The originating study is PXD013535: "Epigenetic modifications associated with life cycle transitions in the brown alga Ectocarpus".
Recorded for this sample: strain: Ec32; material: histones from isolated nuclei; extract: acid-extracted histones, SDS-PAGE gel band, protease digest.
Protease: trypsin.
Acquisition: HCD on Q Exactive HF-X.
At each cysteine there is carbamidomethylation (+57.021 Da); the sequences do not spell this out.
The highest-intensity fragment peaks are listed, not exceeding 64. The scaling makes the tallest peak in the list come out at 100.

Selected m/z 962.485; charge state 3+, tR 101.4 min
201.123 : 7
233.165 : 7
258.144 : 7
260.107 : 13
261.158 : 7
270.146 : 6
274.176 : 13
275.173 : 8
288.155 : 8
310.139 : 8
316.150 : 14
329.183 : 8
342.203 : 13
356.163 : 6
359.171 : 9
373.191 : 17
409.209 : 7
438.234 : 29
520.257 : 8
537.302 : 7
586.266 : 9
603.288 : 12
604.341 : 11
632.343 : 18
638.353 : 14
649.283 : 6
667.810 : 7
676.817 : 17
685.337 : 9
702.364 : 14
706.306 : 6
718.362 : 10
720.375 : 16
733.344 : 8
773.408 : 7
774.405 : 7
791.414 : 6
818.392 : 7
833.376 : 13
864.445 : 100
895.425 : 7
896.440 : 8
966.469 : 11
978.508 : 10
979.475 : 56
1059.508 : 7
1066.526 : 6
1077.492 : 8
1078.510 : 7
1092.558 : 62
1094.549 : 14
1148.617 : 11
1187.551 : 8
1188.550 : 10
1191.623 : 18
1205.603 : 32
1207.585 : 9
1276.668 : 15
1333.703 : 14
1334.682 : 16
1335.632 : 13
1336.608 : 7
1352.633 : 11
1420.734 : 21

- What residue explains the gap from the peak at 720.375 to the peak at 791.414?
  Here the gap is 71.039, a match for alanine (A) with its residue mass of 71.037.

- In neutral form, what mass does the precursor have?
  Subtract 1.00728 from the m/z and multiply the result by 3: 2884.433 Da.

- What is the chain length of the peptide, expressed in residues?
  Its length is 26 residues.

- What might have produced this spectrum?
  QMLFTVANGDQFLSGAILDPETVYQK (near certain)

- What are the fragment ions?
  [(864.445, "y7"), (1092.558, "y9"), (979.475, "y8"), (438.234, "y3"), (1420.734, "y13"), (373.191, "b3"), (720.375, "b6"), (1276.668, "y11"), (1333.703, "y12"), (638.353, "y5"), (702.364, "b6-H2O"), (260.107, "b2"), (342.203, "ILD internal"), (1352.633, "b12"), (1188.550, "b11-NH3"), (1187.551, "b11-H2O"), (275.173, "y2"), (329.183, "LSGA internal"), (1077.492, "b10"), (520.257, "b4"), (258.144, "y2-NH3"), (537.302, "y4"), (233.165, "LF-CO internal"), (201.123, "TV internal"), (261.158, "LF internal"), (773.408, "b7-H2O"), (356.163, "b3-NH3"), (791.414, "b7")]

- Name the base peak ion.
  m/z 864.445: y7, the last 7 residues (PETVYQK), charge 1+.

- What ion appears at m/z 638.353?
  The annotation at m/z 638.353 is y5, which stands for the last 5 residues (TVYQK), charge 1+.

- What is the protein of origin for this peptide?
  fructose-bisphosphate aldolase (FBA1, D7FPZ7), residues 116 to 141.

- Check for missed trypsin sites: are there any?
  There are none.